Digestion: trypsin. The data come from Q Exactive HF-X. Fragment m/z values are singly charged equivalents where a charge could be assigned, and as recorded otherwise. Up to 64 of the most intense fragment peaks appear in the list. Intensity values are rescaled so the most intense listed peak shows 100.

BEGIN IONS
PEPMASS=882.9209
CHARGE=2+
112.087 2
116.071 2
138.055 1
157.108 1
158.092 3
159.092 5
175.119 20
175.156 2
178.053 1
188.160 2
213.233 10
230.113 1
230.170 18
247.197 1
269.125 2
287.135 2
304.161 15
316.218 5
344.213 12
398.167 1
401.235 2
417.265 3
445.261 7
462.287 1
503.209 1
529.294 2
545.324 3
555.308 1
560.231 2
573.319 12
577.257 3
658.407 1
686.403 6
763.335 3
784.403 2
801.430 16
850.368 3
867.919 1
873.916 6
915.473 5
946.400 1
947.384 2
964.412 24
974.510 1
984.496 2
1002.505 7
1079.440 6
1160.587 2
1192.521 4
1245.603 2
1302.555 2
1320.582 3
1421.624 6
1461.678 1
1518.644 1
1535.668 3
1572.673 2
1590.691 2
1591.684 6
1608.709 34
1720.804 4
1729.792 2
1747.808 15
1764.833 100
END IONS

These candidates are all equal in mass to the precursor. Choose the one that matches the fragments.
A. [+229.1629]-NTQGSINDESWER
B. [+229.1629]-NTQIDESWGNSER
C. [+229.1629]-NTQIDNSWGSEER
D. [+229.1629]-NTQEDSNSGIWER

Pick C, [+229.1629]-NTQIDNSWGSEER. Count the b and y ions that match: 9 for A, 13 for B, 19 for C and 9 for D.

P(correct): 0.99
Fragment annotation: y1 at 175.119 | y2 at 304.161 | y5 at 577.257 | y6 at 763.335 | y7 at 850.368 | y8 at 964.412 | y9 at 1079.440 | y10 at 1192.521 | y11 at 1320.582 | y12 at 1421.624 | b1 at 344.213 | b2 at 445.261 | b3 at 573.319 | b4 at 686.403 | b5 at 801.430 | b6 at 915.473 | b7 at 1002.505 | b9 at 1245.603 | b11 at 1461.678 | y1-H2O at 157.108 | y1-NH3 at 158.092 | y2-NH3 at 287.135 | y4-NH3 at 503.209 | y5-NH3 at 560.231 | y8-H2O at 946.400 | y8-NH3 at 947.384 | b3-H2O at 555.308 | b5-NH3 at 784.403 | b7-H2O at 984.496 | a1 at 316.218 | a2 at 417.265 | a3 at 545.324 | a4 at 658.407 | a7 at 974.510 | p-H2O 2+ at 873.916 | p at 1764.833 | internal TQ at 230.113 | imm R-NH3 at 112.087 | imm W at 159.092 | cleaved tag at 230.170